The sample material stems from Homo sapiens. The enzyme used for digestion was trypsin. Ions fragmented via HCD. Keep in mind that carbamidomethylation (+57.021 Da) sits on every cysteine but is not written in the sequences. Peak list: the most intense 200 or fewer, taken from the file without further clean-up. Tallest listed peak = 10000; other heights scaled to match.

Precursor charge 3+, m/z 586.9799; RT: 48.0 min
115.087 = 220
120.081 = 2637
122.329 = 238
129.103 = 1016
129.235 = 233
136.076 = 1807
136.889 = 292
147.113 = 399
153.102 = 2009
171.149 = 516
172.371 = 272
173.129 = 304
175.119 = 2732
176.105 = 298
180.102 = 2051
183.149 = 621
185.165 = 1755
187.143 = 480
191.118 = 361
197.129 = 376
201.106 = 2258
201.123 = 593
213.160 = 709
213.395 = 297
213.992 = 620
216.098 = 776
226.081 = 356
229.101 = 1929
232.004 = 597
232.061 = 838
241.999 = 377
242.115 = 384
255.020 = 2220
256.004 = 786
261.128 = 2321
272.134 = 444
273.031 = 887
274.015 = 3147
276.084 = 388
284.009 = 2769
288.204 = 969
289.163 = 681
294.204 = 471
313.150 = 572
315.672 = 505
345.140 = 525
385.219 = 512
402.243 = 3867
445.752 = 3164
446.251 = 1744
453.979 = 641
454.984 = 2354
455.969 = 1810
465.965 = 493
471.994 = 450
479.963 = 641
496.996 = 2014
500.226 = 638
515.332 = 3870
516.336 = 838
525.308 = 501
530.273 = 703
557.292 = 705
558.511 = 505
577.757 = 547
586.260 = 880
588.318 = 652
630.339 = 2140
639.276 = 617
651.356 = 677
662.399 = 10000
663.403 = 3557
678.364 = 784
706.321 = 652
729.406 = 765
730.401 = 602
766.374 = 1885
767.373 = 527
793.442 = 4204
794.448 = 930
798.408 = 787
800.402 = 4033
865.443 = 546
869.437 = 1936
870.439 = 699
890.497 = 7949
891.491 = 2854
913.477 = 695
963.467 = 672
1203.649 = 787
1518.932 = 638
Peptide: IVSQEPSGAPMFILNR
Probability correct: 0.99
Theoretical neutral mass: 1757.9134 Da; Backbone bonds with an ion: 10 of 15; Protein match: Desmoglein-4 (DSG4, Q86SJ6); Protein positions: 198-213; Species: Homo sapiens; Precursor neutral mass: 1757.918 Da; Order not shown by the fragments: I1-V2, S3-E5, P6-G8
Peaks accounted for:
Imm-F: 120.081
y1: 175.119
a2: 185.165
int(PM-CO): 201.106
b2: 213.160
int(SQ): 216.098
int(PM): 229.101
int(PSG): 242.115
y2-NH3: 272.134
y2: 289.163
int(PSGA): 313.150
int(SQE): 345.140
y3-NH3: 385.219
y3: 402.243
y7^2+: 445.752
y7^2+ iso1: 446.251
y4: 515.332
y4 iso1: 516.336
b5: 557.292
y5: 662.399
y5 iso1: 663.403
y6: 793.442
y6 iso1: 794.448
b8: 798.408
b9: 869.437
b9 iso1: 870.439
y7: 890.497